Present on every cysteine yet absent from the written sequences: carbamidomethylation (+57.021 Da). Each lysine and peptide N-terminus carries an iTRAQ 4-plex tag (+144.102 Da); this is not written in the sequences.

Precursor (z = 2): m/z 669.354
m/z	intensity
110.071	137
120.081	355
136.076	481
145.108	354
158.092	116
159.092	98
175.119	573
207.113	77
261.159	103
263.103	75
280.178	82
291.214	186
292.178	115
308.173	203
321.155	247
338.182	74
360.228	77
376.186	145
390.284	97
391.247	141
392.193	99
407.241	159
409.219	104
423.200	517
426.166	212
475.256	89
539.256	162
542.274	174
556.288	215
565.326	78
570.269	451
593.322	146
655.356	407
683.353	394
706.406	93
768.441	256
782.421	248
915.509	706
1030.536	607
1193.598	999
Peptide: YDFLVFAYR
How sure: firm, 99%
Mods: only the fixed ones
Formula: C64[13C]3H92N13[15N]O15
Explained intensity: 74%
Protein: Zona pellucida-binding protein 2 (Zpbp2, Q6X786)
Residues: 129-137
Protein's organism: Mus musculus
Measured neutral mass: 1336.693 Da
Stretches of unproven order: none
Annotation:
ion	m/z
y1	175.119
y2	338.182
y3	409.219
y4	556.288
y5	655.356
y6	768.441
y7	915.509
y8	1030.536
b1	308.173
b2	423.200
b3	570.269
b4	683.353
b5	782.421
y1-NH3	158.092
y2-NH3	321.155
y3-NH3	392.193
y4-NH3	539.256
a1	280.178
a3	542.274
int FL	261.159
int DF	263.103
int FLV	360.228
int DFL	376.186
int DFLV	475.256
F immonium	120.081
Y immonium	136.076
cleaved tag	145.108

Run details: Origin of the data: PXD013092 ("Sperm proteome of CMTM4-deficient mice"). The sample originates from Mus musculus. Sample conditions: material: sperm; itraq mix: Cmtm4 knockout and wild type. Digest: trypsin. The spectra were recorded on Q Exactive.